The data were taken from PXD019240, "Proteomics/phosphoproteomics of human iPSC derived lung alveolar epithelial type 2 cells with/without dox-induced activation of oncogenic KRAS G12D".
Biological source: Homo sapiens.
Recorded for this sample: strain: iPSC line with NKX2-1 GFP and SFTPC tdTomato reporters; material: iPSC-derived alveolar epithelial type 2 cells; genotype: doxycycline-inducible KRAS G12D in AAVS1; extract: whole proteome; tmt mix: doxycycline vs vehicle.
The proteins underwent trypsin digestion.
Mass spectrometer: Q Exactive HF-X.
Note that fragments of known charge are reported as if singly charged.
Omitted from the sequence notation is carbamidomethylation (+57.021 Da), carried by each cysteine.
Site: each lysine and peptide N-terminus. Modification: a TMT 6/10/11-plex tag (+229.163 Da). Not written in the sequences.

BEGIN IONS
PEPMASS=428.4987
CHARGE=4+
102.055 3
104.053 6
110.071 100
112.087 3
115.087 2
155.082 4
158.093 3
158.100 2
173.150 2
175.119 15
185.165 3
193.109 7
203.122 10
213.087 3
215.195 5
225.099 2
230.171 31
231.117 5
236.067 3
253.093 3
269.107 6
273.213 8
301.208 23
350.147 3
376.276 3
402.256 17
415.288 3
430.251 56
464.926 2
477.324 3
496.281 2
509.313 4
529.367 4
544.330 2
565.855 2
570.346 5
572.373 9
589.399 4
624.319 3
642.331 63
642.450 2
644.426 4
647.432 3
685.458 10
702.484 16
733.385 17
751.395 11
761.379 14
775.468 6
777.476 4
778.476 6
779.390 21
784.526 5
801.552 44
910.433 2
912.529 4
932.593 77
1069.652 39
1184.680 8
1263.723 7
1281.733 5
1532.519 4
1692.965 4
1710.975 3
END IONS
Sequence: AEPDHMVLGKR
Estimated confidence: high, 99%
PTMs: only the fixed ones
Elemental formula: C69[13C]8H129N19[15N]2O20S
Theoretical neutral mass: 1709.9653 Da
Mass error: +0.3 ppm
Share of listed intensity explained: 86%
From protein: Isoleucine--tRNA ligase, cytoplasmic (IARS1, P41252)
Protein's organism: Homo sapiens
Residues the ladder does not order: G9-K10
Explained peaks: 175.12 y1, 589.40 y3, 702.48 y4, 801.55 y5, 932.59 y6, 1069.65 y7, 1184.68 y8, 1281.73 y9, 301.21 b1, 430.25 b2, 642.33 b4, 779.39 b5, 910.43 b6, 158.09 y1-NH3, 572.37 y3-NH3, 685.46 y4-NH3, 784.53 y5-NH3, 1263.72 y9-H2O, 624.32 b4-H2O, 761.38 b5-H2O, 273.21 a1, 402.26 a2, 751.40 a5, 1710.98 prec, 203.12 int. MV-CO, 213.09 int. PD, 225.10 int. DH-CO, 231.12 int. MV, 253.09 int. DH, 269.11 int. HM, 350.15 int. PDH, 415.29 int. GK, 102.06 imm(E), 104.05 imm(M), 110.07 imm(H), 112.09 imm(R-NH3), 230.17 cleaved tag